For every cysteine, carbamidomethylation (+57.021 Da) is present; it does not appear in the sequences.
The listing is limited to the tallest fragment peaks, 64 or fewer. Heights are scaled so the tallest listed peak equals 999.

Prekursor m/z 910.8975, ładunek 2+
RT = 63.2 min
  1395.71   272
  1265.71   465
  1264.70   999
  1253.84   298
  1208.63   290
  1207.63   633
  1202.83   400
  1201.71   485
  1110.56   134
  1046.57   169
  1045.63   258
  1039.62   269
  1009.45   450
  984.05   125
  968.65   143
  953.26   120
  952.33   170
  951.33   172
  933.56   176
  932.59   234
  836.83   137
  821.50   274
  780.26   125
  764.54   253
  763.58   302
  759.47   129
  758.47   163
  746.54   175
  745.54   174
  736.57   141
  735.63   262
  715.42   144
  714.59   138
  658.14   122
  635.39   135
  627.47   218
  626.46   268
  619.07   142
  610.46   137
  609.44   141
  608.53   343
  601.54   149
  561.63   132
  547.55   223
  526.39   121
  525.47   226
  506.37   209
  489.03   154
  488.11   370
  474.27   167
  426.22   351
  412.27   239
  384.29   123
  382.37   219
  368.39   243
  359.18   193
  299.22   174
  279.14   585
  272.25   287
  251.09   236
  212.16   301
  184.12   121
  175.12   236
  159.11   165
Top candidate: YDFMGPTGMWEAYPR - 99%
Mods: none
Chemical formula: C84H113N19O23S2
Monoisotopic mass: 1819.7698 Da
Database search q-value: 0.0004
Organism: Trypanosoma brucei
Observed mass: 1819.780 Da
Order taken from the database: Y1-D2, G8-M9, A12-Y13
Fragment ions:
- y11, 1264.70
- y10, 1207.63
- b2, 279.14
- y11 iso1, 1265.71
- y8, 1009.45
- b3, 426.22
- y10 iso1, 1208.63
- y2, 272.25
- y6, 821.50
- y12, 1395.71
- y1, 175.12
- a2, 251.09
- y4, 506.37
- W immonium, 159.11
- y5, 635.39
- y9, 1110.56

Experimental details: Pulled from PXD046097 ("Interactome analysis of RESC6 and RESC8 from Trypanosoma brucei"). The sample was taken from Trypanosoma brucei. The study asks how the organizer protein RESC14 shapes protein interactions within the RNA editing substrate binding complex in Trypanosoma brucei mitochondria. RESC6 and RESC8 were TurboID-tagged in a RESC14 RNAi background, biotinylated mitochondrial proteins were pulled down with streptavidin, and the parental 29-13 cells served as the negative control. Sample details: strain: procyclic form 29-13; material: mitochondrial extract; extract: streptavidin pulldown of biotinylated proteins; genotype: RESC8-TurboID, RESC14 RNAi. The peptides come from proteins digested with trypsin. Fragmentation: HCD; instrument: Orbitrap Fusion Lumos. Fragment m/z values are accurate only to about 0.5.